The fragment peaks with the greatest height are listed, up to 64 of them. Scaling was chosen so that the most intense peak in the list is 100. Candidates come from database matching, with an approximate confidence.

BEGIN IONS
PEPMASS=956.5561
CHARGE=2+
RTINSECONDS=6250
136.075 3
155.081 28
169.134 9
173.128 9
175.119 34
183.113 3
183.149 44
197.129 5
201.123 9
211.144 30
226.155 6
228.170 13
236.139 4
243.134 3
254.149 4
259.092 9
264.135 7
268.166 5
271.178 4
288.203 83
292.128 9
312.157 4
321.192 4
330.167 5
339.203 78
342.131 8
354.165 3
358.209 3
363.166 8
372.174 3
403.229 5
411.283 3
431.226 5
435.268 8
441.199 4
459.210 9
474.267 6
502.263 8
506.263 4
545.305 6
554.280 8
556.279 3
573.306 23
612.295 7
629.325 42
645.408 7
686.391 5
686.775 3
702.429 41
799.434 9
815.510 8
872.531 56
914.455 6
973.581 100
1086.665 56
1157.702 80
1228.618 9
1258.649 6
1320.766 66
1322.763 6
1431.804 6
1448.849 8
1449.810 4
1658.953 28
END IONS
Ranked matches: {"GPVPLQYAITGLGPIFIR": "almost certain, 99%"}
Calculated mass: 1911.0982 Da
Explained intensity: 79%
Bonds covered: 13 of 17
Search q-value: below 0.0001
Species: Priestia megaterium
Measured neutral mass: 1911.098 Da
Order not shown by the fragments: G1-P2, P4-Q6, P14-I15
Peak annotations: 973.581 (y9); 288.203 (y2); 1157.702 (y11); 339.203 (int(PLQ)); 1320.766 (y12); 1086.665 (y10); 872.531 (y8); 183.149 (int(PL-CO)); 702.429 (y6); 175.119 (y1); 211.144 (int(PL)); 1658.953 (y15); 155.081 (b2); 573.306 (int(PLQYA)); 169.134 (int(PV-CO)); 292.128 (int(QY)); 502.263 (int(PLQY)); 435.268 (y3); 363.166 (int(QYA)); 815.510 (y7); 645.408 (y5); 264.135 (int(QY-CO)); 1431.804 (y13-NH3); 226.155 (a3); 268.166 (int(LGP)); 686.391 (int(PLQYAI)); 197.129 (int(PV)); 254.149 (b3); 236.139 (b3-H2O); 271.178 (y2-NH3); 136.075 (imm. Y)

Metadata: The sample was obtained from Priestia megaterium NBRC 15308 = ATCC 14581. Recorded for this sample: strain: NBRC 15308 (ATCC 14581). The digestion used trypsin. MS used: Q Exactive.